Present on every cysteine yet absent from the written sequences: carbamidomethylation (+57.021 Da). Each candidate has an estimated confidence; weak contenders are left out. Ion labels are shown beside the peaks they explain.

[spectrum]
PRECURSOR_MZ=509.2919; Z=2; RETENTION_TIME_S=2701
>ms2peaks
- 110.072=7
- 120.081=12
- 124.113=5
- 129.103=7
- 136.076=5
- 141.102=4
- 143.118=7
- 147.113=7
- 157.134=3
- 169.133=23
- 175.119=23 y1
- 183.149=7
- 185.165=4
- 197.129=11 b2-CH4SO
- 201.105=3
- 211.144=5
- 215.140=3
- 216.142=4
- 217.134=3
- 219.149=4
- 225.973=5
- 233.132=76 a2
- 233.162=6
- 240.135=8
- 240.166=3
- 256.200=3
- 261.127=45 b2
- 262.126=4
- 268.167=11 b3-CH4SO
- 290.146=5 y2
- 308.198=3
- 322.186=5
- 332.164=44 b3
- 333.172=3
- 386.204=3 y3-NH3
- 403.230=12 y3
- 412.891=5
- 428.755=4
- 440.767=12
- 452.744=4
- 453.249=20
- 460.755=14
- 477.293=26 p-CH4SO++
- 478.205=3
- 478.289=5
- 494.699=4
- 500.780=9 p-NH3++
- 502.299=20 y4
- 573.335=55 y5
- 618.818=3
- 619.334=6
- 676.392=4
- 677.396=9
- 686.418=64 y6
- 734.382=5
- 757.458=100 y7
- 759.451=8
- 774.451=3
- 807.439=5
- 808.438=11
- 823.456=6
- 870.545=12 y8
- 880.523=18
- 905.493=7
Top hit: M[+15.9949]LALAVLDR
Confidence: firm
Elemental formula: C44H80N12O13S
Calculated mass: 1016.5689 Da
Matched intensity: 63%
Backbone bonds with an ion: 8 of 8
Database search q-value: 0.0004
Order not fixed by the main ion series: none

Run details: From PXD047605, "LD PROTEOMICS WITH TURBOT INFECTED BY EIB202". Sample source (organism): Scophthalmus maximus. The peptides result from digestion with trypsin. Which instrument and fragmentation? Q Exactive HF and HCD.